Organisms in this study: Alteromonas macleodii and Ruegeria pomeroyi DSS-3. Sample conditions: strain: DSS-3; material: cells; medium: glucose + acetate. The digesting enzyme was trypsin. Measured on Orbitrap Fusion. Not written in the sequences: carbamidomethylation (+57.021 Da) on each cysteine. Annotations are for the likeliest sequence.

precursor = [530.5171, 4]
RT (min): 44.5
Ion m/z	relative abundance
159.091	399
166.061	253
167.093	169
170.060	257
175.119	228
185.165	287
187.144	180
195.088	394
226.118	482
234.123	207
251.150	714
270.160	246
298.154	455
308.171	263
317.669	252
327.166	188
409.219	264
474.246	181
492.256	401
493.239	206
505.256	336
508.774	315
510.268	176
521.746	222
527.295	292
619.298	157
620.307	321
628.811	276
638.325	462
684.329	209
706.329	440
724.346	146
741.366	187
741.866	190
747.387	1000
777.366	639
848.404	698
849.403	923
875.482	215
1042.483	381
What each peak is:
int. HG-CO	167.093
y1	175.119
int. HG	195.088
int. QP	226.118
b2	251.150
b3	308.171
int. TQP	327.166
b4	409.219
b5-H2O	492.256
y9 2+	493.239
y4	505.256
b5	510.268
y10 2+	521.746
y5	619.298
y12 2+	628.811
b6	638.325
y13-NH3 2+	684.329
y6	706.329
y14 2+	741.366
y14 2+ isotope	741.866
y7	777.366
y8	848.404
y10	1042.483
Candidates, best first: {"IHGTTQPQTIGHAASNGCIR": "99%"}
Modified residues: only the fixed ones
Molecular formula: C87H143N31O29S
Precursor error: +0.2 ppm
Bond coverage: 14 of 19
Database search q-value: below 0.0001
Protein: ErfK/YbiS/YcfS/YnhG family protein/Tat domain protein (SPO0438, Q5LWA4)
Protein positions: 144-163